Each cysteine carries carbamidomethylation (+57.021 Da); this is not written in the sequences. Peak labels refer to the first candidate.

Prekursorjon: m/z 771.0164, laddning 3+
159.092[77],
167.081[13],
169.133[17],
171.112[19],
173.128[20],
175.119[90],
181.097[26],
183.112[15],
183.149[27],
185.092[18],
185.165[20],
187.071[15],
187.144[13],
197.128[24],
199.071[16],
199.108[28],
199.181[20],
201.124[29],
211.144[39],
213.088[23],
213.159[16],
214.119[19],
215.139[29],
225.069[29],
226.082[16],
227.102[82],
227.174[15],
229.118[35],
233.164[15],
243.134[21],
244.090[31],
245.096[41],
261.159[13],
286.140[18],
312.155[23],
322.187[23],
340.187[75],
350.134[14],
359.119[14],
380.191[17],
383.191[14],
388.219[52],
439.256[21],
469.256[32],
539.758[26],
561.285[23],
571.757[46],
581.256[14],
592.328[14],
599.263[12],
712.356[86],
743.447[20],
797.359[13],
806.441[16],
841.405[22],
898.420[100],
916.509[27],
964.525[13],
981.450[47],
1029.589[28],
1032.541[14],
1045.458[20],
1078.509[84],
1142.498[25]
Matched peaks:
* 159.092 = immonium W
* 175.119 = y1+
* 201.124 = a2+
* 229.118 = b2+
* 286.140 = b3+
* 322.187 = y2+
* 340.187 = internal-PEL
* 359.119 = internal-NED
* 439.256 = internal-PELV
* 469.256 = y3+
* 539.758 = y9-CH4SO++
* 571.757 = y9++
* 581.256 = b6-H2O+
* 599.263 = b6+
* 712.356 = b7+
* 841.405 = y6+
* 898.420 = y7+
* 1045.458 = y8+
* 1078.509 = y9-CH4SO+
* 1142.498 = y9+
Best match: LDGSPELVNEDPM[Oxidation]GEGWFFR (0.99)
Elemental formula: C103H147N25O34S
Explained intensity: 46%
Bonds covered: 11 of 19
Measured neutral mass: 2310.027 Da

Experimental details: The enzyme used for digestion was trypsin. Tandem mass spectra were obtained on Q Exactive by means of HCD fragmentation.